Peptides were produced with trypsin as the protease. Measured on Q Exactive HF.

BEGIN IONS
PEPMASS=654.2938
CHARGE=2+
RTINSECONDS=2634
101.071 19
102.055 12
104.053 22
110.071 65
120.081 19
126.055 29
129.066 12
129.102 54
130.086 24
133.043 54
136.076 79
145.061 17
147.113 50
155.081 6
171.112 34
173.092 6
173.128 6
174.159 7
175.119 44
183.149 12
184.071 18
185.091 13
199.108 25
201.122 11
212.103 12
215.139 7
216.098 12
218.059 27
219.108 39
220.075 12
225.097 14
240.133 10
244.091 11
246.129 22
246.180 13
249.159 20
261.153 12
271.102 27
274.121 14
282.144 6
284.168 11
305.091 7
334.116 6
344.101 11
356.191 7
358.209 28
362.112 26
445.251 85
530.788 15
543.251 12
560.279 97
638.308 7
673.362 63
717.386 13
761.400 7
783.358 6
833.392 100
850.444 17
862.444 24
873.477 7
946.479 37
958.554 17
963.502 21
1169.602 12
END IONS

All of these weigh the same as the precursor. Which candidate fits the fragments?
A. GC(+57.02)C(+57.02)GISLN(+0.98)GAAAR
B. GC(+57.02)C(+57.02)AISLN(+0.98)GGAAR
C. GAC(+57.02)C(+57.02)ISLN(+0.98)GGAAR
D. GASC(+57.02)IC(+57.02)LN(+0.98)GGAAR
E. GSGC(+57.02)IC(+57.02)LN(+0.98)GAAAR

E
b and y ion matches: 6 for A, 2 for B, 2 for C, 3 for D and 8 for E.

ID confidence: 0.99
Assigned peaks:
- 175.119: y1 +R
- 445.251: y5
- 560.279: y6 +N(+0.98)
- 673.362: y7 +L
- 833.392: y8 +C(+57.02)
- 946.479: y9 +I
- 145.061: b2 +GS
- 362.112: b4 +GC(+57.02)
- 543.251: y6-NH3
- 184.071: b3-H2O
- 344.101: b4-H2O
- 334.116: a4
- 244.091: internal N(+0.98)GA
- 305.091: internal SGC(+57.02)
- 133.043: imm. C(cam)